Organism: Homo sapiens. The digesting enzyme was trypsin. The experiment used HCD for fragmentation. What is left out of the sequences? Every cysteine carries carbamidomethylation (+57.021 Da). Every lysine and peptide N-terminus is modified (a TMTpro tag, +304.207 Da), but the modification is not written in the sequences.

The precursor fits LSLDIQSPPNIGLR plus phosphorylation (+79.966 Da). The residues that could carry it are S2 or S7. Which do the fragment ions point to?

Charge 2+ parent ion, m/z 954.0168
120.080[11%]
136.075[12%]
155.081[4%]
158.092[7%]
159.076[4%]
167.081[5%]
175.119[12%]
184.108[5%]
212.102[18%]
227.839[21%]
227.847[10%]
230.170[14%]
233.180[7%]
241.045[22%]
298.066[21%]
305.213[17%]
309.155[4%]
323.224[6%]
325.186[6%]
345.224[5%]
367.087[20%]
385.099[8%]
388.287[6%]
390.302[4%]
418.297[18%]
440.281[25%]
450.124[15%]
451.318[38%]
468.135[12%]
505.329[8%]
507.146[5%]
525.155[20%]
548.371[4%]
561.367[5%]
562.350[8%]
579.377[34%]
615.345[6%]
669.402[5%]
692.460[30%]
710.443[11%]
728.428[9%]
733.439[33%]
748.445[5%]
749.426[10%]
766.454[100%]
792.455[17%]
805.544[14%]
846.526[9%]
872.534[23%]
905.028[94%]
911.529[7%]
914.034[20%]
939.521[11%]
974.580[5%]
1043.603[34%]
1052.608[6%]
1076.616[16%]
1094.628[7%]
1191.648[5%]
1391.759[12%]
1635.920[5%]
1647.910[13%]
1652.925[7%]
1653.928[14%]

b2 at 505.329, b4 at 733.439 and b5 at 846.526 can be matched with the modification on S7, but not with it on S2. It sits on S7: LSLDIQS(ph)PPNIGLR.

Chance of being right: 0.99
Explained peaks: 158.09: y1-NH3; 175.12: y1; 305.21: cleaved tag; 309.16: internal PPN; 325.19: internal PNI; 345.22: y3; 390.30: a1; 418.30: b1; 505.33: b2; 669.40: y6; 733.44: b4; 749.43: y7-NH3; 766.45: y7; 846.53: b5; 905.03: precursor-H3PO4(2+); 974.58: b6; 1043.60: b7-H3PO4; 1076.62: y10-H3PO4; 1191.65: y11-H3PO4; 1391.76: y13-H3PO4